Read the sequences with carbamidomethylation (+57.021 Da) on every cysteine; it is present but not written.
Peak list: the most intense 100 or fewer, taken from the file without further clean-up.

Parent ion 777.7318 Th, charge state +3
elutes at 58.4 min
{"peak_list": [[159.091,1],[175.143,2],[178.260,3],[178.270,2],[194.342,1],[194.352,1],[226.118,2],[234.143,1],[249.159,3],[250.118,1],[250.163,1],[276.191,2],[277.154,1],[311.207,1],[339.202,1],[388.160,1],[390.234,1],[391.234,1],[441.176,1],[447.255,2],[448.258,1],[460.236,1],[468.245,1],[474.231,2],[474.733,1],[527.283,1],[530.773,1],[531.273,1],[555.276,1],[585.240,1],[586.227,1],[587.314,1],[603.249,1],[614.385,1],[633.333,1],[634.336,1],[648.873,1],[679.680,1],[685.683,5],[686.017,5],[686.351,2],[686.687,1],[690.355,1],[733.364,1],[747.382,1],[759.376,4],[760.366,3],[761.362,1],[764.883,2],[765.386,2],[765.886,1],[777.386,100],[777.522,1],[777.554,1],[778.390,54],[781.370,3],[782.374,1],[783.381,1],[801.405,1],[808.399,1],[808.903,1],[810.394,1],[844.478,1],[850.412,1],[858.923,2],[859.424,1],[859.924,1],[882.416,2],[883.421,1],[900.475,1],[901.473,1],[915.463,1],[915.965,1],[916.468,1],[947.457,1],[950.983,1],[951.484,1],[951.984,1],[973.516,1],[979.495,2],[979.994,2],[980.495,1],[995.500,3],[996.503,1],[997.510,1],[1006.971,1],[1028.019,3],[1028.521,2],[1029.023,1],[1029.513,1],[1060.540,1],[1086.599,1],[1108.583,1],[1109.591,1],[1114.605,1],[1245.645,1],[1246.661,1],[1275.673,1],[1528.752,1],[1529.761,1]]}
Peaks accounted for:
ion	m/z
y2	234.143
y4	468.245
y5	555.276
y7	781.370
y8	882.416
y9	995.500
y10	1108.583
y11	1245.645
y14	1528.752
y14(2+)	764.883
y15(2+)	808.399
y16(2+)	858.923
y17(2+)	915.463
y18(2+)	950.983
y19(2+)	979.495
y20(2+)	1028.019
y20(3+)	685.683
b2	277.154
b9	900.475
y16-NH3(2+)	850.412
a2	249.159
int PGA	226.118
int LPGA	339.202
int PGAITS	527.283
a2 isotope	250.163
y20(3+) isotope	686.017
y20(3+) 2nd isotope	686.351
y20(3+) 3rd isotope	686.687
y14(2+) isotope	765.386
y14(2+) 2nd isotope	765.886
y7 isotope	782.374
y7 2nd isotope	783.381
y15(2+) isotope	808.903
y16(2+) isotope	859.424
y16(2+) 2nd isotope	859.924
y8 isotope	883.421
b9 isotope	901.473
y17(2+) isotope	915.965
y17(2+) 2nd isotope	916.468
y18(2+) isotope	951.484
y18(2+) 2nd isotope	951.984
y19(2+) isotope	979.994
y19(2+) 2nd isotope	980.495
y9 isotope	996.503
y9 2nd isotope	997.510
y20(2+) isotope	1028.521
y20(2+) 2nd isotope	1029.023
y10 isotope	1109.591
y14 isotope	1529.761
Call: YLPGAITSPGEHILTPESSFSK
Conf.: 99%
Not ruled out: none
Matched intensity: 25%; Bond coverage: 16 of 21; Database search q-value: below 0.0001; Protein: Microtubule associated protein 1A (MAP1A, A0A096NSP2); Protein positions: 1304-1325; Order not fixed by the main ion series: Y1-L2, G10-E11, P16-E17, S19-F20, S21-K22
Looks chimeric with: ATSPLIEETPIGSIK, charge 2, m/z 778.43; its peaks: y6 614.385, y8 844.478, y9 973.516, y10 1086.599

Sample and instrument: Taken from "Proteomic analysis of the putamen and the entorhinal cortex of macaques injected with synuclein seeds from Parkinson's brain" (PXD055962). Conditions of this sample: organism: Papio (baboon). Proteolysis: trypsin. MS2 spectra: HCD, acquired on Orbitrap Fusion Lumos.